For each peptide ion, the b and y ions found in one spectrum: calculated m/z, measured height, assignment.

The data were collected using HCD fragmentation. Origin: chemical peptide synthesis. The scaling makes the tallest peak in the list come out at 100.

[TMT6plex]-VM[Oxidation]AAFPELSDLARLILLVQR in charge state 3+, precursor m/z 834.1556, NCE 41
175.12[84] "y1+"
303.18[13] "y2+"
329.24[46] "b1+"
402.25[12] "y3+"
476.27[9] "b2+"
505.85[3] "y8++"
515.33[15] "y4+"
541.36[4] "y9++"
547.31[14] "b3+"
597.91[100] "y10++"
618.35[21] "b4+"
628.41[21] "y5+"
655.42[11] "y11++"
698.94[3] "y12++"
741.50[19] "y6+"
755.48[24] "y13++"
765.42[26] "b5+"
820.00[3] "y14++"
854.58[24] "y7+"
868.53[22] "y15++"
880.48[2] "b14++"
942.06[10] "y16++"
977.58[8] "y17++"
991.51[6] "b7+"
1013.10[14] "y18++"
1194.80[4] "y10+"

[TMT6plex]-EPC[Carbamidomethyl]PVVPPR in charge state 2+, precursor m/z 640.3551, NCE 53
175.12[75] "y1+"
272.17[22] "y2+"
359.21[100] "b1+"
369.22[53] "y3+"
456.27[20] "b2+"
468.29[16] "y4+"
567.36[3] "y5+"
616.30[84] "b3+"
664.41[14] "y6+"
713.35[6] "b4+"
812.42[10] "b5+"
824.44[2] "y7+"
921.50[9] "y8+"

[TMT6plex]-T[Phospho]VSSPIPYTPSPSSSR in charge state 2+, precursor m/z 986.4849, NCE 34
175.12[20] "y1+"
262.15[6] "y2+"
349.18[3] "y3+"
411.18[36] "b1+"
436.22[2] "y4+"
510.25[6] "b2+"
533.27[16] "y5+"
539.76[3] "y10++"
597.28[5] "b3+"
620.30[3] "y6+"
684.32[4] "b4+"
717.35[43] "y7+"
818.40[19] "y8+"
894.45[24] "b6+"
981.46[8] "y9+"
1078.52[100] "y10+"
1191.60[6] "y11+"
1288.65[58] "y12+"
1375.69[18] "y13+"
1462.72[32] "y14+"
1561.79[20] "y15+"

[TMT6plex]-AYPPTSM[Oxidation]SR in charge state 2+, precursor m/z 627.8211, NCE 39
175.12[28] "y1+"
262.15[10] "y2+"
301.21[73] "b1+"
396.19[2] "y7++"
464.27[100] "b2+"
561.32[6] "b3+"
694.32[6] "y6+"
759.42[8] "b5+"
791.37[17] "y7+"
846.46[11] "b6+"
954.43[4] "y8+"
993.49[2] "b7+"